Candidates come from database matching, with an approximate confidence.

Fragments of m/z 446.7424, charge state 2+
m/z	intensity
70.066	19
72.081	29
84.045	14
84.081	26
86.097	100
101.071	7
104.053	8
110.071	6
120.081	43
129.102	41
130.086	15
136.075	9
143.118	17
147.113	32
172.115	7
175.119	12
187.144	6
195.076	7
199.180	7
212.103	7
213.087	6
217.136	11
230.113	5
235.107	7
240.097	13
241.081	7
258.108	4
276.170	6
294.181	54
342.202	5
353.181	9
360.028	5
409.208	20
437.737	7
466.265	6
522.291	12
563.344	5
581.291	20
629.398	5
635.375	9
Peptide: QELLDFK
Certainty: moderate
Next best: QELIDFK [very low]
I/L variants: identical fragment masses.
Measured neutral mass: 891.470 Da
Annotation, assuming the first: 86.097 imm L/I, 294.181 y2, 120.081 imm F, 129.102 y1-H2O, 147.113 y1, 84.081 imm K-NH3, 409.208 y3, 581.291 b5-H2O, 130.086 y1-NH3, 84.045 imm E-H2O, 240.097 b2-H2O, 522.291 y4, 635.375 y5, 353.181 b3-H2O, 101.071 a1, 437.737 precursor-H2O^2+, 241.081 b2-NH3, 276.170 y2-H2O, 466.265 b4-H2O, 342.202 internal LLD, 230.113 a2, 258.108 b2

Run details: The sample was sourced from Mus musculus. The study asks how loss of the adaptor protein GRB2 in microglia affects brain development and cerebrospinal fluid homeostasis. Whole brains from control (Grb2 fl/fl) mice and hydrocephalic mice with microglia-specific Grb2 deletion (Cx3cr1-Cre Grb2 fl/fl) were compared by label-free proteomics. The sample: material: whole brain; genotype: microglia-specific Grb2 knockout (Cx3cr1-Cre Grb2 fl/fl); health: hydrocephalus. The enzyme used for digestion was trypsin. Instrument: Q Exactive Plus, HCD.